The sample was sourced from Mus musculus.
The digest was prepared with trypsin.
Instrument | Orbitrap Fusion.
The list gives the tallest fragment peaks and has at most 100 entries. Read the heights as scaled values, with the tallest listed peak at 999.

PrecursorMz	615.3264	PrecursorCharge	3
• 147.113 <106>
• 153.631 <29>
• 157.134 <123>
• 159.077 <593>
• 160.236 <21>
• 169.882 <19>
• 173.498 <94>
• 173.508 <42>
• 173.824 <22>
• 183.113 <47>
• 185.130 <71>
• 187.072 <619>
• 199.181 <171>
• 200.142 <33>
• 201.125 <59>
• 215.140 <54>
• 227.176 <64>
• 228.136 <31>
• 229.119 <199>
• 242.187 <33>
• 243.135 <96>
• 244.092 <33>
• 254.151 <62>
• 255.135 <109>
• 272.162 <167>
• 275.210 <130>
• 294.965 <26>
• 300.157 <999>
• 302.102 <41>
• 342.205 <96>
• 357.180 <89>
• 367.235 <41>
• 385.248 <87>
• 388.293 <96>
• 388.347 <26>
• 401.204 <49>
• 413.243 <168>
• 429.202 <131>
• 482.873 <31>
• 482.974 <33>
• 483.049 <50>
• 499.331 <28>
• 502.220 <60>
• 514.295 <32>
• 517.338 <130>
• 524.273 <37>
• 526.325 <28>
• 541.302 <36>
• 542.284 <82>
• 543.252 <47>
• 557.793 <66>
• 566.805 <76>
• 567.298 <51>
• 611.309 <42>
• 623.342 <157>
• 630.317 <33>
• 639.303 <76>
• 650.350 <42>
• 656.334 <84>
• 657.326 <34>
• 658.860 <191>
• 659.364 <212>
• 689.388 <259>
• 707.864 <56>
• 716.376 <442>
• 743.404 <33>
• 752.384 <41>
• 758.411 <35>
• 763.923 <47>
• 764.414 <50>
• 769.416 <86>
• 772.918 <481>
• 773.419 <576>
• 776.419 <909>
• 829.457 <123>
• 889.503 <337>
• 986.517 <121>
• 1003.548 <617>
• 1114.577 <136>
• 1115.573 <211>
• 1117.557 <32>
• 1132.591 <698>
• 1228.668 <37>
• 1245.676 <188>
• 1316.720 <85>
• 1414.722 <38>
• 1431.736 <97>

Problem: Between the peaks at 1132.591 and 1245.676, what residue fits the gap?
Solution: Gap of 113.085 observed, consistent with residue mass 113.084 for leucine or isoleucine (L/I).

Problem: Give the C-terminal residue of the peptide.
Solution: Lysine (K)

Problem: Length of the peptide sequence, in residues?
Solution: It contains 17 residues.

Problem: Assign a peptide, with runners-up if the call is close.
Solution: DAILDALENLSGDELKK [near certain]

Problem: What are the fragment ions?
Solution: 300.157 = b3, 776.419 = y7, 1132.591 = y10, 187.072 = b2, 1003.548 = y9, 159.077 = a2, 773.419 = y14++ isotope, 772.918 = y14++, 716.376 = y13++, 889.503 = y8, 689.388 = y6, 659.364 = y12++ isotope, 1115.573 = y10-NH3, 229.119 = internal LD, 658.860 = y12++, 1245.676 = y11, 199.181 = internal IL-CO, 413.243 = b4, 272.162 = a3, 623.342 = y11++, 1114.577 = y10-H2O, 429.202 = internal DALE, 275.210 = y2, 517.338 = y4, 157.134 = internal AI-CO, 829.457 = y15++, 986.517 = y9-NH3, 147.113 = y1, 1431.736 = y13, 388.293 = y3, 342.205 = internal ILD, 243.135 = internal LE, 357.180 = internal LEN, 385.248 = a4, 1316.720 = y12, 185.130 = internal AI, 557.793 = y10-H2O++, 227.176 = internal IL, 201.125 = internal LS, 707.864 = y13-NH3++, 215.140 = internal LE-CO, 183.113 = internal LS-H2O, 650.350 = y12-NH3++, 302.102 = internal GDE, 1414.722 = y13-NH3, 758.411 = y7-H2O, 242.187 = internal LK, 200.142 = internal NL-CO, 228.136 = internal NL, 499.331 = y4-H2O

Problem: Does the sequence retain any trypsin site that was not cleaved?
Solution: Yes; the enzyme missed 1, after K16.

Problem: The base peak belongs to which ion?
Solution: m/z 300.157 is labelled b3, which refers to the first 3 residues (DAI), charge 1+.